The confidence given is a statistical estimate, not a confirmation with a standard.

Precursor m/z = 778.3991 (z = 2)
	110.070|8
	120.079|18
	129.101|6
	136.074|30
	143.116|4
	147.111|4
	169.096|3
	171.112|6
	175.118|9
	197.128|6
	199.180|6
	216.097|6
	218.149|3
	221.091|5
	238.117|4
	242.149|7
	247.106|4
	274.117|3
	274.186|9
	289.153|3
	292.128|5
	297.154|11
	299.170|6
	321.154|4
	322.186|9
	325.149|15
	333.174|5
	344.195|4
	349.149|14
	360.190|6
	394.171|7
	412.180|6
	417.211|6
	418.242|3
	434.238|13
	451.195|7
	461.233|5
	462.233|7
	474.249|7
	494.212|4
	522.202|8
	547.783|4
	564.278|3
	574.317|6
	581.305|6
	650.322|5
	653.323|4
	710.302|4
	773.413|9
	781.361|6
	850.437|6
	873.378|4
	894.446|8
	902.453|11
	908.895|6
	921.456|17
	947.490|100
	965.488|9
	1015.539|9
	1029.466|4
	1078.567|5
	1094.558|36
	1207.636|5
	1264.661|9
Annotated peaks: {"175.12": "y1 +R", "274.19": "y2 +V", "850.44": "y7", "947.49": "y8 +P", "474.25": "y8^2+", "1094.56": "y9 +F", "547.78": "y9^2+", "1207.64": "y10 +L", "1264.66": "y11 +G", "292.13": "b3 +GAY", "349.15": "b4 +G", "462.23": "b5 +L", "417.21": "y7-NH3^2+", "274.12": "b3-H2O", "321.15": "a4", "434.24": "a5", "143.12": "internal GL-CO", "169.10": "internal PA", "171.11": "internal GL", "221.09": "internal YG", "120.08": "F immonium", "136.07": "Y immonium"}
Ranking:
  GAYGLFPANYVEVR (99%)
Modifications: none
Monoisotopic mass: 1554.7831 Da
Mass error: +0.4 ppm
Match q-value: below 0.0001
Source protein: Cortactin (CTTN, A0A671XRS5)
Protein positions: 514-527
Neutral mass: 1554.784 Da

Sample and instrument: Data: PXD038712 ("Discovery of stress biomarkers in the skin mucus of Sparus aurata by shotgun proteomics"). Material from Sparus aurata was analysed. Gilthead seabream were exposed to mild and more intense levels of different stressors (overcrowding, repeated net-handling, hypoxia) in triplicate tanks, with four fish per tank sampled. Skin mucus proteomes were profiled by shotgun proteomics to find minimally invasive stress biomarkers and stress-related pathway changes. Sample details: material: skin mucus; treatment: hypoxia. The enzyme used for digestion was trypsin. The instrument was Q Exactive.